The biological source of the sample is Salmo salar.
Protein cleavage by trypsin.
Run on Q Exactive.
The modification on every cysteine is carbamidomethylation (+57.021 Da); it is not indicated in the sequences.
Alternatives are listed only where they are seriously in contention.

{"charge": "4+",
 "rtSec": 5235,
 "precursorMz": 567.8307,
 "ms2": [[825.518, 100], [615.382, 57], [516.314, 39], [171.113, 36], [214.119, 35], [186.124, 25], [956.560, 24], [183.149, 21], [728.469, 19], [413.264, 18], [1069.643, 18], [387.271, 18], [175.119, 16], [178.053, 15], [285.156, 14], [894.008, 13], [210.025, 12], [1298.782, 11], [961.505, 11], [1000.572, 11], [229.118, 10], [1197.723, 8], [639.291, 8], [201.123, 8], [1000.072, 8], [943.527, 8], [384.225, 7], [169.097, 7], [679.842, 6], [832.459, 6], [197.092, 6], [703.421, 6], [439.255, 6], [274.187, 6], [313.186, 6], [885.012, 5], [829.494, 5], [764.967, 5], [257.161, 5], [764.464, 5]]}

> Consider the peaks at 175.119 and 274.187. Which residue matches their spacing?
It works out to 99.068, which fits valine (V) (residue mass 99.068).

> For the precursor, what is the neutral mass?
From (m/z − 1.00728) × 4 we get 2267.294 Da.

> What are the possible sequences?
  VAVNVEETKTKLMPIVEIVR [confident]

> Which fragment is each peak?
175.119 y1, 274.187 y2, 387.271 y3, 516.314 y4, 615.382 y5, 728.469 y6, 825.518 y7, 413.264 y7 2+, 956.560 y8, 1069.643 y9, 1298.782 y11, 764.464 y13 2+, 1000.072 y17 2+, 171.113 b2, 384.225 b4, 257.161 y2-NH3, 186.124 internal VN-CO, 201.123 internal VE-CO, 214.119 internal VN, 229.118 internal VE, 285.156 internal AVN, 313.186 internal VNV, 439.255 internal PIVE, 764.967 y13 2+ isotope, 1000.572 y17 2+ isotope